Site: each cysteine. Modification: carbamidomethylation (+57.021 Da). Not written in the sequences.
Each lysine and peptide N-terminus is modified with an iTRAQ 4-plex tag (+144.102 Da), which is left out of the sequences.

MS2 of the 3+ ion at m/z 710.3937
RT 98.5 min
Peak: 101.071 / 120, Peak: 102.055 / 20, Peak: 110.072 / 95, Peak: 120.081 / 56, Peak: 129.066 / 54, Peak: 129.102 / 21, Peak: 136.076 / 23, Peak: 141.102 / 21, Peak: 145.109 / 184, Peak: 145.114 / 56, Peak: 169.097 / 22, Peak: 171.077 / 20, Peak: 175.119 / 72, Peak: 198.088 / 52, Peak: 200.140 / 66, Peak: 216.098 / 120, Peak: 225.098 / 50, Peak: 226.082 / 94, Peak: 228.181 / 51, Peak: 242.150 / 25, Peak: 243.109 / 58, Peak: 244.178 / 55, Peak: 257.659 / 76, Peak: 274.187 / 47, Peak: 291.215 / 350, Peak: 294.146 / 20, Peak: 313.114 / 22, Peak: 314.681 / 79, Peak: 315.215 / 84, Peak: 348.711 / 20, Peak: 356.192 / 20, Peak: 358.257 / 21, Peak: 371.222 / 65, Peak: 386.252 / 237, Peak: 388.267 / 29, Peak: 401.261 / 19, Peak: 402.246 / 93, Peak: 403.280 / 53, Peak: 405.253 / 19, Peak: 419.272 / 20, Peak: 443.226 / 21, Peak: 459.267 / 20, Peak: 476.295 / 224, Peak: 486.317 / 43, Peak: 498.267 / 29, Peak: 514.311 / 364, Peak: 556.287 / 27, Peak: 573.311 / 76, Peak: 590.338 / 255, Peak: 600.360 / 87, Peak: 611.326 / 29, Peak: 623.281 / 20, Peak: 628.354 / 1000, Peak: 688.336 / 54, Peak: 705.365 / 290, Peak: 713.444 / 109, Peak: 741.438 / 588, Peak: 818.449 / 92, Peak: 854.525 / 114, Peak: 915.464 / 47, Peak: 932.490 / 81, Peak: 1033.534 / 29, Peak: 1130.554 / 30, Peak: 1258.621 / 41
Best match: VAAQNLIQNTNIDNGQK, probability 0.99
PTMs: only the fixed ones; Chemical formula: C84[13C]6H153N27[15N]2O30; Mass error: +5.3 ppm; Explained intensity: 81%; From protein: Mediator of RNA polymerase II transcription subunit 29 (Med29, Q9DB91); Observed mass: 2128.159 Da; Order taken from the database: Q8-N9
Explained peaks:
immonium Q: 101.071
whole tag: 145.109
int NT-H2O: 198.088
int NT: 216.098
int IQ: 242.150
int QN: 243.109
b1: 244.178
y1-NH3: 274.187
y1: 291.215
b2: 315.215
int QNL: 356.192
a3: 358.257
b3: 386.252
y2-H2O: 401.261
y2-NH3: 402.246
y2: 419.272
int NTNI: 443.226
y3-NH3: 459.267
y3: 476.295
a4: 486.317
b4: 514.311
y4-NH3: 573.311
y4: 590.338
a5: 600.360
b5-NH3: 611.326
b5: 628.354
y5-NH3: 688.336
y5: 705.365
a6: 713.444
b6: 741.438
y6: 818.449
b7: 854.525
y7-NH3: 915.464
y7: 932.490
y8: 1033.534
y9-NH3: 1130.554
y10-NH3: 1258.621

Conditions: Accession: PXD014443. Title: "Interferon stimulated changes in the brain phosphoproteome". Sample source (organism): Mus musculus. Sample conditions: material: primary astrocytes; extract: singly phosphorylated peptides; fraction: 2. The digest was prepared with trypsin. These spectra were measured on Q Exactive.